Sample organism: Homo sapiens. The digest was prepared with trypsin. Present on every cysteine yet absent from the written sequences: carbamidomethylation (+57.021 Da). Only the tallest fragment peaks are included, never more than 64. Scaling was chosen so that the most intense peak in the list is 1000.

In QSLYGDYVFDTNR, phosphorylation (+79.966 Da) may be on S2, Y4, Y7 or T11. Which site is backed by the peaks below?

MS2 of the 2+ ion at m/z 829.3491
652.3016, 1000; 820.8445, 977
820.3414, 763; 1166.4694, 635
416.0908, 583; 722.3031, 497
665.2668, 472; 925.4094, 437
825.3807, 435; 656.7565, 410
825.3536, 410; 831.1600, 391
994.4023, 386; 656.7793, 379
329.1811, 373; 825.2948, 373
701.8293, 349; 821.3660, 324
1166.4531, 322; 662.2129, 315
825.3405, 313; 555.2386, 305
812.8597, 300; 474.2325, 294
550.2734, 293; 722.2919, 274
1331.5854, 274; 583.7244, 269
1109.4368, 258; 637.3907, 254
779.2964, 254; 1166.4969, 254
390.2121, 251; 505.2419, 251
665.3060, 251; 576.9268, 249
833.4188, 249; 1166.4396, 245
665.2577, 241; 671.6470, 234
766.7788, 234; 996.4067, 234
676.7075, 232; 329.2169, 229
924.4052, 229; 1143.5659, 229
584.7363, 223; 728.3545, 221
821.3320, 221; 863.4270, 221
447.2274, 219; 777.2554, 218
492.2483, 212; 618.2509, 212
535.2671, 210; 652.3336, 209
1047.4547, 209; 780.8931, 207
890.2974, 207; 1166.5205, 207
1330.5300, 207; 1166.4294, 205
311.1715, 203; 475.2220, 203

Take y9 2+ at 583.7244, y7 at 994.4023 and y9 at 1166.4531: this evidence fits Y7 and not Y4. Ion evidence (y3 at 390.2121, y4 at 505.2419 and y5 at 652.3016) fits Y7, not T11. Placement on Y7 fits b3 at 329.1811, y7 at 994.4023 and y9 at 1166.4531; placement on S2 does not. The modification lies on Y7, hence QSLYGDY[Phospho]VFDTNR.

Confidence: 99%
Peak assignments: [(311.1715, "b3-H2O"), (329.1811, "b3"), (390.2121, "y3"), (474.2325, "b4-H2O"), (475.2220, "b4-NH3"), (492.2483, "b4"), (505.2419, "y4"), (583.7244, "y9 2+"), (652.3016, "y5"), (656.7565, "y10-NH3 2+"), (665.2577, "y10 2+"), (820.3414, "prec-H2O 2+"), (820.8445, "prec-NH3 2+"), (890.2974, "b7-NH3"), (994.4023, "y7"), (1109.4368, "y8"), (1166.4531, "y9")]